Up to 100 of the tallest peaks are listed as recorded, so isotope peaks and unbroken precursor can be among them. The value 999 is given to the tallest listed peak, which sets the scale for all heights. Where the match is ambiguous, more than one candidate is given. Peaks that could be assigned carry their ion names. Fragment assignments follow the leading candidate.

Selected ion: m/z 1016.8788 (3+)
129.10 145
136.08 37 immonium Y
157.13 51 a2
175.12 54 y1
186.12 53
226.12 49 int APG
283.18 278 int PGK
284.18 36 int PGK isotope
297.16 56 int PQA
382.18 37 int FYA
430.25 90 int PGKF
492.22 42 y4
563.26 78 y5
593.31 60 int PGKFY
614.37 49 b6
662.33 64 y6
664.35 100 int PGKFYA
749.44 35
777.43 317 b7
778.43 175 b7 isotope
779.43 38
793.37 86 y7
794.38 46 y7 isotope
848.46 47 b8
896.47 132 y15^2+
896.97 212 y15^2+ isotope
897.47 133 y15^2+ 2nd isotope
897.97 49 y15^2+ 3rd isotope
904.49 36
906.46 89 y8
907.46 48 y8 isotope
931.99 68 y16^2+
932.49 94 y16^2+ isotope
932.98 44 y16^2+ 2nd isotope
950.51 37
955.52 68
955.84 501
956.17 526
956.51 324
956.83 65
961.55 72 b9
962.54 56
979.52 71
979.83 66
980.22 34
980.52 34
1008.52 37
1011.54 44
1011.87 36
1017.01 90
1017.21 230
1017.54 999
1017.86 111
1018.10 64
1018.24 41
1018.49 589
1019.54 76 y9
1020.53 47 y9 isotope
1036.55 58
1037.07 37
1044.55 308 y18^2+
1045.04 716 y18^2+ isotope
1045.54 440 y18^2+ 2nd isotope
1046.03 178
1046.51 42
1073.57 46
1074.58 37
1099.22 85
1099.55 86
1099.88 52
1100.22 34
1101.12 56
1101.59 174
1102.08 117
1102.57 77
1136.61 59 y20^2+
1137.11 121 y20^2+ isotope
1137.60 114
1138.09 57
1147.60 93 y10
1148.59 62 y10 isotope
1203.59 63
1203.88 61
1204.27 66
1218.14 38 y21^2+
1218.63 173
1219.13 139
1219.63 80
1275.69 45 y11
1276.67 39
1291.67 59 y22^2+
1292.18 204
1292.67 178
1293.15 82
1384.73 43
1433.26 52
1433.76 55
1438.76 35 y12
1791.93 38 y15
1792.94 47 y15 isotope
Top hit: LAPGKFYALPQAPQQYKQLLMVAGMER [0.99]
PTMs: none
Calculated monoisotopic mass: 3047.6089 Da
Mass error: +1.9 ppm
Share of listed intensity explained: 42%
Bonds covered: 17 of 26
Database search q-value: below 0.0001
Source protein: Aspartate--tRNA(Asp/Asn) ligase (aspS, B2UKU7)
Protein positions: 191-217
Precursor neutral mass: 3047.615 Da

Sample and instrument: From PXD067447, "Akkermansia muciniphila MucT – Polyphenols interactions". The sample comes from Akkermansia muciniphila ATCC BAA-835. Sample details: strain: MucT (ATCC BAA-835); material: cells; medium: basal medium; treatment: vehicle control; time: 12 h. The enzyme used for digestion was trypsin. How were the spectra acquired? On Orbitrap Exploris 480, using HCD.